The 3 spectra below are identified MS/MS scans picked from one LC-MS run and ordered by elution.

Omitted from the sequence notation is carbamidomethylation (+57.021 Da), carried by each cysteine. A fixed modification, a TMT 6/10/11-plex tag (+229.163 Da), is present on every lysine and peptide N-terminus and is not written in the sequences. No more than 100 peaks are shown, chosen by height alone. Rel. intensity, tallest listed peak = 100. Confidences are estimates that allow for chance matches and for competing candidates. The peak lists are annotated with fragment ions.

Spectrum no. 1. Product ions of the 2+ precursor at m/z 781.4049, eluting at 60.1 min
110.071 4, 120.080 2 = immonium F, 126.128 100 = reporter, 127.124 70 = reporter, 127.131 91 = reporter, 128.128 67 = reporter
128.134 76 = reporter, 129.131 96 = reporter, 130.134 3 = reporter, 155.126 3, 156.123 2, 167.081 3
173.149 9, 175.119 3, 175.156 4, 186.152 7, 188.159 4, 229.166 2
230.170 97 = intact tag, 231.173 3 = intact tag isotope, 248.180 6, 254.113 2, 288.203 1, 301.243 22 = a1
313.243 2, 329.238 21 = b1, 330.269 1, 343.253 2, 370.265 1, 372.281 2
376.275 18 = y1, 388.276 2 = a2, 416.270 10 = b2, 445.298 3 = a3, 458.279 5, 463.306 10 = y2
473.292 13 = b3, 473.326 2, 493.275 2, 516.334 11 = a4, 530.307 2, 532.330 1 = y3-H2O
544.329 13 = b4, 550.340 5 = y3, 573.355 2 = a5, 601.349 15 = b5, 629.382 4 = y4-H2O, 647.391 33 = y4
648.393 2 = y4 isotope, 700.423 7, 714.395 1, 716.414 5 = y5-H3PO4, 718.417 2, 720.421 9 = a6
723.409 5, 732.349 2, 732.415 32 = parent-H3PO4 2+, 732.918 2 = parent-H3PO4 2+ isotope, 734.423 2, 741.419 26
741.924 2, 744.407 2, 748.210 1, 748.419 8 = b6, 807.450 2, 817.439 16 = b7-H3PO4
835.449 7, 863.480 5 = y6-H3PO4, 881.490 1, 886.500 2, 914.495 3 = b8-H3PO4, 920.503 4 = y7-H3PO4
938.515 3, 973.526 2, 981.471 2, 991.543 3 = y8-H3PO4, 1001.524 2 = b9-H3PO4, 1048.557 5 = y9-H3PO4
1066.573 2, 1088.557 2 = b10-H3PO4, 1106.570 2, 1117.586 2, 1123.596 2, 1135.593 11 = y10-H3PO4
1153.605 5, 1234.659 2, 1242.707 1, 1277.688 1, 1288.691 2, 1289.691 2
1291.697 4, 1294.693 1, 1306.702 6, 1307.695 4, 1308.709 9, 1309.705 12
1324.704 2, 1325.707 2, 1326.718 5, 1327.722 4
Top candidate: VSGAGFS[Phospho]PSSK, very strong, 99%
Error: -0.1 ppm | Species: Homo sapiens | Observed mass: 1560.795 Da | Order taken from the database: none

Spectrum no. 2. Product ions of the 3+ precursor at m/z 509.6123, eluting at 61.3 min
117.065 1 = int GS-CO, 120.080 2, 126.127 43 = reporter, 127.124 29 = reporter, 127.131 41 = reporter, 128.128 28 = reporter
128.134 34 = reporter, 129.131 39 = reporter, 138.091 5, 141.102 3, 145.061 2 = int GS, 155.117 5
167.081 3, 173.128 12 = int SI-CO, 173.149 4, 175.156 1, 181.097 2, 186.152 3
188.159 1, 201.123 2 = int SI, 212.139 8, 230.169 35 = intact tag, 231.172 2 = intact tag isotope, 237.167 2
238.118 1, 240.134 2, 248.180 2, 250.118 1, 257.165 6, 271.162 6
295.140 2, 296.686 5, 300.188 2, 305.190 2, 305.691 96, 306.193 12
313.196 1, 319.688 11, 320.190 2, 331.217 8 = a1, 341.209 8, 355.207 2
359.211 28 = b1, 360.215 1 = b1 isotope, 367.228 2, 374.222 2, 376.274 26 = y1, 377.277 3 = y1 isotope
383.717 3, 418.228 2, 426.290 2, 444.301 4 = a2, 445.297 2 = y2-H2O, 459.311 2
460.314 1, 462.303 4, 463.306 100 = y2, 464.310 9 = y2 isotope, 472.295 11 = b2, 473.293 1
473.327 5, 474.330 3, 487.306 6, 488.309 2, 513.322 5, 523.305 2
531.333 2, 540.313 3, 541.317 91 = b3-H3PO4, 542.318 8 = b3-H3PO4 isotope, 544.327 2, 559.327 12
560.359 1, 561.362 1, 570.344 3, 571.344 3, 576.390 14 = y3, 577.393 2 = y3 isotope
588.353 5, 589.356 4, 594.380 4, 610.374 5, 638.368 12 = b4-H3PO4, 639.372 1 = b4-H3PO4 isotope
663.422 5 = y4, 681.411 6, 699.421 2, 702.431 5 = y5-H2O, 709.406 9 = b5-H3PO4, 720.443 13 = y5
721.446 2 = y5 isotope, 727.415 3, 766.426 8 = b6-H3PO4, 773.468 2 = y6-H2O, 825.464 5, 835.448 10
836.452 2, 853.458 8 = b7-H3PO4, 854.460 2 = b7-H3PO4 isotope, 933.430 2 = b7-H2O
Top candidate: ELS[Phospho]PAGSISK, very strong, 99%
Error: -0.5 ppm | Species: Homo sapiens | Observed mass: 1525.815 Da | Order taken from the database: S3-A5

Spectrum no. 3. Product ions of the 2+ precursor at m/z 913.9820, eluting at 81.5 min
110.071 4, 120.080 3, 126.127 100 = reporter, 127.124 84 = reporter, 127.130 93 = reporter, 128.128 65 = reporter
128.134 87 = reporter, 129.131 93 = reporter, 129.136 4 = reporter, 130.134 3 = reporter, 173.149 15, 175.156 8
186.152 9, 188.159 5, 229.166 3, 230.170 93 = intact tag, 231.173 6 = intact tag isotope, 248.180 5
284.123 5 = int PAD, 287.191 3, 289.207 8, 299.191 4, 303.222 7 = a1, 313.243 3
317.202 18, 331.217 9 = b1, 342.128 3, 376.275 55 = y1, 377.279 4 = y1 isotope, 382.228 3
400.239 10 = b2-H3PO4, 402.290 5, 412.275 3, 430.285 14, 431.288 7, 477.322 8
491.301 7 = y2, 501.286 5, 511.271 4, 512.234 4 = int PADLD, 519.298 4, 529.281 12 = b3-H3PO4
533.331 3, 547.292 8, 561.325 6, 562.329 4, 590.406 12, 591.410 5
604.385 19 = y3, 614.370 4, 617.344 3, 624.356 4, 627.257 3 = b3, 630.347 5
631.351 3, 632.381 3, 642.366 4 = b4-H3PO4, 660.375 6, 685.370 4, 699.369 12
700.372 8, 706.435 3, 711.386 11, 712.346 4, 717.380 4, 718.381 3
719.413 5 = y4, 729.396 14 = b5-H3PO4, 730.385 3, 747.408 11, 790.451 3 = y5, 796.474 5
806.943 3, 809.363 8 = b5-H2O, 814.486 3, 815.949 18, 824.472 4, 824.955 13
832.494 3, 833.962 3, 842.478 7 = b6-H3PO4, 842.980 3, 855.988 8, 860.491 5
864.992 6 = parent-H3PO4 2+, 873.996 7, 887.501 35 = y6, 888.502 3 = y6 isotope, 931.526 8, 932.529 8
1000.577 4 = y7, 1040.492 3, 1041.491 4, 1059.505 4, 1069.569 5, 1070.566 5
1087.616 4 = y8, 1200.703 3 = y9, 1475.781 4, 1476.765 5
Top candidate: TS[Phospho]EISIPADLDK, very strong, 98%
Error: +0.8 ppm | Species: Homo sapiens | Observed mass: 1825.949 Da | Order taken from the database: S2-E3

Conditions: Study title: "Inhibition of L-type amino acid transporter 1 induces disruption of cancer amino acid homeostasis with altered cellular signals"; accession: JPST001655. The specimen is from Homo sapiens. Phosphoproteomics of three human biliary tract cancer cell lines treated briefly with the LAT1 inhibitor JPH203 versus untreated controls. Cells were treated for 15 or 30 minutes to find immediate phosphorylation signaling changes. Experimental condition: material: biliary tract cancer cells; strain: KKU-100; time: 15 min; extract: Fe(III)-IMAC phosphopeptide enrichment. Protein cleavage by trypsin. The spectra were recorded on Q Exactive.